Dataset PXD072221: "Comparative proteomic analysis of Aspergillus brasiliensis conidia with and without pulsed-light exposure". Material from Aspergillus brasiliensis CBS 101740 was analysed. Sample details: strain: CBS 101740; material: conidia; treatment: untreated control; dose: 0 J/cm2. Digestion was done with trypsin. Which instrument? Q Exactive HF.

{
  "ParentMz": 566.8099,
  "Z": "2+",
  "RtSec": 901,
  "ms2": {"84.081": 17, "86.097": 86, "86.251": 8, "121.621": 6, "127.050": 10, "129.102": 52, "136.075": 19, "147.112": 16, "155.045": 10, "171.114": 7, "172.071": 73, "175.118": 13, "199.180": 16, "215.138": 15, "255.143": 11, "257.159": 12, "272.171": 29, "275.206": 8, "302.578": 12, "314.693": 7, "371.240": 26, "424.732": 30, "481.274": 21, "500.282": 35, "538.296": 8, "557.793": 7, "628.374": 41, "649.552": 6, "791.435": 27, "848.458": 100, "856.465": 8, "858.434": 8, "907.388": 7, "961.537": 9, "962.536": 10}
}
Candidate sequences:
  GNIGYKEVPR [near certain, 99%]
Formula: C50H81N15O15
Share of listed intensity explained: 77%
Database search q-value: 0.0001
Species: Aspergillus brasiliensis
Annotation: immonium K-NH3 84.081 | immonium L/I 86.097 | immonium Y 136.075 | b2-NH3 155.045 | internal IG 171.114 | b2 172.071 | y1 175.118 | y2-NH3 255.143 | a3 257.159 | y2 272.171 | y5 2+ 314.693 | y3 371.240 | y7 2+ 424.732 | y8 2+ 481.274 | y4 500.282 | y9 2+ 538.296 | y5 628.374 | y6 791.435 | y7 848.458 | y8 961.537 | y8 13C 962.536